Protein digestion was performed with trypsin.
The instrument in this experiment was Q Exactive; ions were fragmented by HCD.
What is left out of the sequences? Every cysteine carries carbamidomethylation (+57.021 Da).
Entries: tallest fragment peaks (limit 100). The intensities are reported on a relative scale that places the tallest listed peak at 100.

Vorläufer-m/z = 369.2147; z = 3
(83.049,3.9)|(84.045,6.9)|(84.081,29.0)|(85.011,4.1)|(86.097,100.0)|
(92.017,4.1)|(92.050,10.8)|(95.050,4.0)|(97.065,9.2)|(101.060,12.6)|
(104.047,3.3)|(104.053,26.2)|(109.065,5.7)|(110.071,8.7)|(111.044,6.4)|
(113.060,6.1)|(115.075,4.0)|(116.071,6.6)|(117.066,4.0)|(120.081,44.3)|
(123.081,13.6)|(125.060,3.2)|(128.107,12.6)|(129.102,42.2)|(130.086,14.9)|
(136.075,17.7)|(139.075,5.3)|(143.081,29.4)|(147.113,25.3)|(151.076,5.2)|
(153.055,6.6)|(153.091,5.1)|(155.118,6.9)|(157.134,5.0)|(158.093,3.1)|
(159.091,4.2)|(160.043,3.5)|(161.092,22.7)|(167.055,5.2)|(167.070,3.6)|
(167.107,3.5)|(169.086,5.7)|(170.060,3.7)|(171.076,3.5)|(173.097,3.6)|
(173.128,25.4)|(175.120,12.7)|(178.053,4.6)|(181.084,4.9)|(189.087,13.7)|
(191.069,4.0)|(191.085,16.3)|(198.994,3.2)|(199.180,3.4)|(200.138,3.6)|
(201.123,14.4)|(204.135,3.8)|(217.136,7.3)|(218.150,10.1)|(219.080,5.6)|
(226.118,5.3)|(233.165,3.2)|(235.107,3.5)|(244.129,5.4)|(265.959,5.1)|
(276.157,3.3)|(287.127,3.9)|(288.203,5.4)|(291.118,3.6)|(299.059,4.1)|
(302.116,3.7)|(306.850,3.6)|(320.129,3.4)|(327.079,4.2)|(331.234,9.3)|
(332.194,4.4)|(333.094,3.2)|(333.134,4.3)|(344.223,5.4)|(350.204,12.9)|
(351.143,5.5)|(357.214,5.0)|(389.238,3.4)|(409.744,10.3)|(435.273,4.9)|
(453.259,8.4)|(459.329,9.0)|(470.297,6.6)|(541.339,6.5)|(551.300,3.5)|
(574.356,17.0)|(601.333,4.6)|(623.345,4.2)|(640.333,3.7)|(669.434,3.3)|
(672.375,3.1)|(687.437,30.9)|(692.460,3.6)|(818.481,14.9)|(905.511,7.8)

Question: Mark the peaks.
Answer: imm. E-H2O at 84.05 | imm. K-NH3 at 84.08 | imm. L/I at 86.10 | imm. M at 104.05 | y1-H2O at 129.10 | y1-NH3 at 130.09 | y1 at 147.11 | a2 at 173.13 | b2 at 201.12 | y2 at 276.16 | y6++ at 344.22 | y3 at 389.24 | y7++ at 409.74 | y8++ at 453.26 | y5 at 574.36 | y6-H2O at 669.43 | y6 at 687.44 | y7 at 818.48 | y8 at 905.51

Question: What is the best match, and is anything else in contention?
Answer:
* LSSMLGKLEK	almost certain

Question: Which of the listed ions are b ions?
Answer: b2.

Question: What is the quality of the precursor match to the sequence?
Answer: The mass error is +0.9 ppm, as the calculated m/z is 369.2144.